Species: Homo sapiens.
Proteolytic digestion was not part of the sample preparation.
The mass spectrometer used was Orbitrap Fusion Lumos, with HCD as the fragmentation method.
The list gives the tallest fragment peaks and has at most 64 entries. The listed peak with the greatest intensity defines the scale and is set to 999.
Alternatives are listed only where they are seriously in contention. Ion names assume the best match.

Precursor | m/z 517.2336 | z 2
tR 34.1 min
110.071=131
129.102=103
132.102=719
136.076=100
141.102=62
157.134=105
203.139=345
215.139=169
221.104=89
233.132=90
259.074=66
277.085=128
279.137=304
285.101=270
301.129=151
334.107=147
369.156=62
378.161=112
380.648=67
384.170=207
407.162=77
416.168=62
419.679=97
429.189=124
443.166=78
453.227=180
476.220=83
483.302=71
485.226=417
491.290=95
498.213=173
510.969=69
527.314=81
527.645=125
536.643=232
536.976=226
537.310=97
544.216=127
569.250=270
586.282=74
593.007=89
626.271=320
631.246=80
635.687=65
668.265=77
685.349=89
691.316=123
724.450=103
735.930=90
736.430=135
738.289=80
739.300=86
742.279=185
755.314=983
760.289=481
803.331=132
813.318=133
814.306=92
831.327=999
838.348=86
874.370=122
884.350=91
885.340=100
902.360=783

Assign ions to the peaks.
y1 (132.102), y2 (203.139), b2 (301.129), b3 (429.189), b4 (544.216), b5 (631.246), b6 (760.289), b6++ (380.648), b7 (831.327), b7++ (416.168), b8 (902.360), b6-H2O (742.279), b7-H2O (813.318), b7-NH3 (814.306), b7-H2O++ (407.162), b8-H2O (884.350), b8-NH3 (885.340), a7 (803.331), a8 (874.370), imm. H (110.071), imm. Y (136.076)

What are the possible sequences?
#1 YHQDSEAAI [0.99]

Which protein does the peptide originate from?
Ferritin heavy chain (FTH1, P02794), residues 13 to 21.